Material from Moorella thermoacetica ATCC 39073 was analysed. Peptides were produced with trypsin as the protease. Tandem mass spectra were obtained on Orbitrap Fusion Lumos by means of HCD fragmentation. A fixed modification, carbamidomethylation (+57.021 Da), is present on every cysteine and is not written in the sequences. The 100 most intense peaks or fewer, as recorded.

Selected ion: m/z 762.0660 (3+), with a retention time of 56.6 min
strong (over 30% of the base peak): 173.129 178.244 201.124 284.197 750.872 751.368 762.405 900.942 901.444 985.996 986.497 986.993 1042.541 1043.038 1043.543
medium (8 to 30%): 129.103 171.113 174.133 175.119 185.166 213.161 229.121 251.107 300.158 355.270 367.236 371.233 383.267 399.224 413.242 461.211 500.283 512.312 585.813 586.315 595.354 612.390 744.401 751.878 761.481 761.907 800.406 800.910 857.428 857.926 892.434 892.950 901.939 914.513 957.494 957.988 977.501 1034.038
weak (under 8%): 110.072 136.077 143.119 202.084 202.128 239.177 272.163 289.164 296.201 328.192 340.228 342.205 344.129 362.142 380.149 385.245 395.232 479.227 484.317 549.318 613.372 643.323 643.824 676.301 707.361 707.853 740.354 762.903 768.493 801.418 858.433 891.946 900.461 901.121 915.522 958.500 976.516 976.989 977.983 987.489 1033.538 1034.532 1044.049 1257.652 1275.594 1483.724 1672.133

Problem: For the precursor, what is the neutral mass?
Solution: The neutral mass is 2283.176 Da, from (m/z − 1.00728) × 3.

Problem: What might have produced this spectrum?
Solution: TVLGLSNVSQNCENRPLINR
P(correct): 99%

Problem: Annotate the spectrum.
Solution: y1 = 175.119 | y2 = 289.164 | y5 = 612.390 | y6 = 768.493 | y10(2+) = 643.323 | y11(2+) = 707.361 | y12(2+) = 750.872 | y13(2+) = 800.406 | y14(2+) = 857.428 | y15(2+) = 900.942 | y16(2+) = 957.494 | y17(2+) = 985.996 | y18(2+) = 1042.541 | b2 = 201.124 | b4 = 371.233 | b5 = 484.317 | y5-NH3 = 595.354 | y12-NH3 = 1483.724 | y15-H2O(2+) = 891.946 | y15-NH3(2+) = 892.434 | y17-H2O(2+) = 976.989 | y17-NH3(2+) = 977.501 | y18-H2O(2+) = 1033.538 | y18-NH3(2+) = 1034.038 | b3-H2O = 296.201 | a2 = 173.129 | internal LG-CO = 143.119 | internal LG = 171.113 | internal VL-CO = 185.166 | internal SN = 202.084 | internal VL = 213.161 | internal LGL = 284.197 | internal VLGL = 383.267 | a2 13C = 174.133 | b2 13C = 202.128 | y10(2+) 13C = 643.824 | y12(2+) 13C = 751.368 | y13(2+) 13C = 800.910 | y13(2+) 13C2 = 801.418 | y14(2+) 13C = 857.926 | y14(2+) 13C2 = 858.433 | y15(2+) 13C = 901.444 | y15(2+) 13C2 = 901.939 | y16(2+) 13C = 957.988 | y17(2+) 13C = 986.497 | y17(2+) 13C2 = 986.993 | y17(2+) 13C3 = 987.489 | y18-NH3(2+) 13C = 1034.532 | y18(2+) 13C = 1043.038 | y18(2+) 13C2 = 1043.543 | y18(2+) 13C3 = 1044.049

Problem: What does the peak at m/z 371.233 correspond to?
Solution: Ion: b4. m/z: 371.233. Corresponds to the first 4 residues (TVLG), charge 1+.